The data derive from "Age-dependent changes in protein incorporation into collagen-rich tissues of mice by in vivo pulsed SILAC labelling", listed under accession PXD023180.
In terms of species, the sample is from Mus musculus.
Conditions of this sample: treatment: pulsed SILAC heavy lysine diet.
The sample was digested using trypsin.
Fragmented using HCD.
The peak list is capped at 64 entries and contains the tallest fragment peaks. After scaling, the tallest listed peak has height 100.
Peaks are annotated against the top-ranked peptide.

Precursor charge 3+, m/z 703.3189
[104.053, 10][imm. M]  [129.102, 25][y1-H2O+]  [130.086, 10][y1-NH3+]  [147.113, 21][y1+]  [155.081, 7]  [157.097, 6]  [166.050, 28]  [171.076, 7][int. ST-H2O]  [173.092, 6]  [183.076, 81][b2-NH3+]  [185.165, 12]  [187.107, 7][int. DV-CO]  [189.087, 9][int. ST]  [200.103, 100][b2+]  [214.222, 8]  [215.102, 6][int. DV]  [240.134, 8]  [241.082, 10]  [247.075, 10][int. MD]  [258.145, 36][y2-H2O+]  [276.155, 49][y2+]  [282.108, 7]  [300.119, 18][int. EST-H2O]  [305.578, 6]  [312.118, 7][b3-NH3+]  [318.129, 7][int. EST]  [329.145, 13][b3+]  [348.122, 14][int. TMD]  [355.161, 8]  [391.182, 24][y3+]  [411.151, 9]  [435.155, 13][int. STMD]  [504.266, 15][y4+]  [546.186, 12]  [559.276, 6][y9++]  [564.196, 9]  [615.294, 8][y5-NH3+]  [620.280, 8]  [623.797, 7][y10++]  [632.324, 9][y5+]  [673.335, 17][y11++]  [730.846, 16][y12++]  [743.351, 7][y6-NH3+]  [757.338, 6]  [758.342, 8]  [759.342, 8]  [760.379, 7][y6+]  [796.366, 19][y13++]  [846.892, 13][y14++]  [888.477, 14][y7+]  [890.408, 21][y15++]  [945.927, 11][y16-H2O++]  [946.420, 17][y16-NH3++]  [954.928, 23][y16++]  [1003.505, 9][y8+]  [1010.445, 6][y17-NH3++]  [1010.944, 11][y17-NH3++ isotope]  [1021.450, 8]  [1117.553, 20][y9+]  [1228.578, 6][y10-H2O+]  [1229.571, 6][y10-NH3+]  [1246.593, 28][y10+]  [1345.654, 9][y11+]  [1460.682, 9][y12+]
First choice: AQESTMDVENDKQQLDEK (prob. 99%)
PTMs: none | Mass error: -1.3 ppm | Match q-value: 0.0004 | Taxon: Mus musculus | Neutral mass: 2106.935 Da